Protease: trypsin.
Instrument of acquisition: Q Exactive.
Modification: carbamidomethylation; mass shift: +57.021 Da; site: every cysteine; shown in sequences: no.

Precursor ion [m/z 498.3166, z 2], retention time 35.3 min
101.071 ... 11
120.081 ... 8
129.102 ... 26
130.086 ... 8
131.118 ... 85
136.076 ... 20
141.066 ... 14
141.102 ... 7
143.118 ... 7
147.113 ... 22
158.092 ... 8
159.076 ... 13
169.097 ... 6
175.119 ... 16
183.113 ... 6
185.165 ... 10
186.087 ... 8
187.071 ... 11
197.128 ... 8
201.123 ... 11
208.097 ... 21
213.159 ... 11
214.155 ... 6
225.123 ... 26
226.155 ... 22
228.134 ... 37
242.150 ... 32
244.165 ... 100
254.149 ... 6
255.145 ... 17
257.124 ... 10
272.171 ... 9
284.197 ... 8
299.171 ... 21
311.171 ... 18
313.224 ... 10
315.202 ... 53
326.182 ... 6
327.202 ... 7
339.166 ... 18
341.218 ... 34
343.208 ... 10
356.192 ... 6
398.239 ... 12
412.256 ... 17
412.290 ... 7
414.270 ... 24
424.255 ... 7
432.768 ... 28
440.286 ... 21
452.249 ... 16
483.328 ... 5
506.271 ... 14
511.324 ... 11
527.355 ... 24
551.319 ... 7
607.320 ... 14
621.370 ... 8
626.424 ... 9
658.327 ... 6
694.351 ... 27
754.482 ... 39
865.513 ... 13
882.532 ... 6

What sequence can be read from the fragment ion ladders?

Precursor m/z 498.3166, charge 2+, neutral mass 994.619 Da.

y series, read from the C-terminus, beginning at water plus a proton (19.018):
y1 147.113: +128.095 = K
y2 244.165: +97.052 = P
y3 315.202: +71.037 = A
y4 414.270: +99.068 = V
y5 527.355: +113.085 = L/I
y6 626.424: +99.069 = V
y ion 754.482: +128.058 = possibly Q, or A + G (order not shown)
y ion 882.532: +128.050 = Q
The whole peptide (MH+) lies 113.09 above the last y ion, matching L/I

Stepping through the b ions from the N-terminus, beginning from a proton (1.007):
b2 242.150: +241.143 = possibly L/I + Q (order not shown)
b3 299.171: +57.021 = G

Between the cleavages of b 299.171 and y 626.424, by the precursor mass: 71.04 = A

The peptide matched here is IQGAVIVAPK; its mass is calculated as 994.618 Da. Telling L from I takes more than these masses.

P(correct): 99%
What each peak is:
101.071 imm Q
129.102 y(1)-H2O
130.086 y(1)-NH3
147.113 y(1)
214.155 a(2)
225.123 b(2)-NH3
226.155 y(2)-H2O
228.134 int(GAV)
242.150 b(2)
244.165 y(2)
257.124 int(QGA)
284.197 int(AVI)
299.171 b(3)
315.202 y(3)
341.218 int(GAVI)
356.192 int(QGAV)
414.270 y(4)
452.249 b(5)-NH3
527.355 y(5)
626.424 y(6)
754.482 y(8)
865.513 y(9)-NH3
882.532 y(9)
Probable second peptide in the scan: ADLSTYAPR (2+), giving y(1) 175.119, b(2) 187.071, y(2) 272.171, y(3) 343.208, y(4) 506.271, y(5) 607.320, y(6) 694.351